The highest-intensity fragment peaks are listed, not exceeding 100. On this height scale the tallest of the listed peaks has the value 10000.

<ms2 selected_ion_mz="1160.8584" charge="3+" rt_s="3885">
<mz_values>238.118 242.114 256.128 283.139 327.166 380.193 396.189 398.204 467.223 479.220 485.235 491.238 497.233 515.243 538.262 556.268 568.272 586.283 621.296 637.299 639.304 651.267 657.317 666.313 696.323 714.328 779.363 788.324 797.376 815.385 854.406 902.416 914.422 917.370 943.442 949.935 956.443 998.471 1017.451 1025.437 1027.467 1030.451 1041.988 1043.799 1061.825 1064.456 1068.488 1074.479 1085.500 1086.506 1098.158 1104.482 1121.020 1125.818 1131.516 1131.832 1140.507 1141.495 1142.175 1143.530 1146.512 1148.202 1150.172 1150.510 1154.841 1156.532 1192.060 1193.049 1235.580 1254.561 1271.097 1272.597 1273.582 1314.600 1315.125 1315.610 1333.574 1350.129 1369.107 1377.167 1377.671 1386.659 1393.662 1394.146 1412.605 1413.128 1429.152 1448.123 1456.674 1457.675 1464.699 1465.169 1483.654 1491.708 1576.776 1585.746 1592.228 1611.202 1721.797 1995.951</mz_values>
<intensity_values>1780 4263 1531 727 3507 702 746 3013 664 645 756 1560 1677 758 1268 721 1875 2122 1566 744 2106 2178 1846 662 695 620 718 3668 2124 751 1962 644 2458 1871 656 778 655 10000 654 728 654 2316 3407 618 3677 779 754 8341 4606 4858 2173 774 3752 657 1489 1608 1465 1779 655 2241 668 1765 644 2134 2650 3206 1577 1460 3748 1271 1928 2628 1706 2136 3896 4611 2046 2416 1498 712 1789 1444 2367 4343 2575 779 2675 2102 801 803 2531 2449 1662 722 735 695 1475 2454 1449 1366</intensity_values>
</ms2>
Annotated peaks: none
Suggested sequence: unassigned

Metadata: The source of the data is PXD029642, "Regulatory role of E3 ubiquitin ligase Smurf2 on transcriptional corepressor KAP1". Organism(s): Homo sapiens. Sample conditions: strain: HEK293T; material: cells; genotype: FLAG-KAP1 overexpression. The protease used was trypsin. The spectra come from Q Exactive, and fragmentation was by HCD.